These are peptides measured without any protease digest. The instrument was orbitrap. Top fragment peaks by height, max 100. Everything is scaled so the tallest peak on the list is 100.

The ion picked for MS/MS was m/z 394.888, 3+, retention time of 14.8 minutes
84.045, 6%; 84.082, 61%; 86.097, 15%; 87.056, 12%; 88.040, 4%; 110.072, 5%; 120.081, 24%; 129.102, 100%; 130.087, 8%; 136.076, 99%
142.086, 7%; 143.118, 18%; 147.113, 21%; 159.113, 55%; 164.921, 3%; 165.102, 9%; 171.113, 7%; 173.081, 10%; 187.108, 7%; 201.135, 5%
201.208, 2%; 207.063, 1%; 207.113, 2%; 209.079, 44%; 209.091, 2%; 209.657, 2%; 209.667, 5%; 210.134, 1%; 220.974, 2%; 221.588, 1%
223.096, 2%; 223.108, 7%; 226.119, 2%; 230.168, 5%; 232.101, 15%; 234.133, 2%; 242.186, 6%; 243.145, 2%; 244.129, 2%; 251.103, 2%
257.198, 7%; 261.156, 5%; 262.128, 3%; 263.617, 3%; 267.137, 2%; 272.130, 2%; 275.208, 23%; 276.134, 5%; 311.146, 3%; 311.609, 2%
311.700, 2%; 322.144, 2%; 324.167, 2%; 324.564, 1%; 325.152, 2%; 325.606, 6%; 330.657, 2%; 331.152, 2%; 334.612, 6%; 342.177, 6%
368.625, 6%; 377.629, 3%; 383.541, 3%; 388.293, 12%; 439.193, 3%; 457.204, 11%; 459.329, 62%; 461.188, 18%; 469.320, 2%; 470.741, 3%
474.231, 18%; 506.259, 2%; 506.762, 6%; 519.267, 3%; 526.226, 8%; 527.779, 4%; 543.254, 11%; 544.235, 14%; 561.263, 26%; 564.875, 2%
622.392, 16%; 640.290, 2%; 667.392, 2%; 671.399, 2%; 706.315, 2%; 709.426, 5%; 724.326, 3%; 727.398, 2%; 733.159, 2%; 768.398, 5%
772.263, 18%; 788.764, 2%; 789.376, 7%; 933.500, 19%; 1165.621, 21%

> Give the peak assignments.
147.11 is y1 | 275.21 is y2 | 388.29 is y3 | 459.33 is y4 | 230.17 is y4^2+ | 622.39 is y5 | 311.70 is y5^2+ | 709.43 is y6 | 527.78 is y10^2+ | 474.23 is b5 | 561.26 is b6 | 724.33 is b7 | 129.10 is y1-H2O | 130.09 is y1-NH3 | 257.20 is y2-H2O | 519.27 is y10-NH3^2+ | 342.18 is b4-H2O | 457.20 is b5-NH3 | 543.25 is b6-H2O | 544.24 is b6-NH3 | 272.13 is b6-H2O^2+ | 706.32 is b7-H2O | 84.08 is K-NH3 immonium | 86.10 is L/I immonium | 87.06 is N immonium | 136.08 is Y immonium

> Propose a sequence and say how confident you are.
KGSSNSYAIKK, 0.99

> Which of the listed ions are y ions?
y1, y2, y3, y4, y5, y6 and y10.

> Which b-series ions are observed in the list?
b5, b6 and b7.

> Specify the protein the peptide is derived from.
Small ribosomal subunit protein uS7 (RPS5, P46782), residues 182 to 192.

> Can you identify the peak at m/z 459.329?
The ion observed at m/z 459.329 is y4. It represents the last 4 residues (AIKK), charge 1+.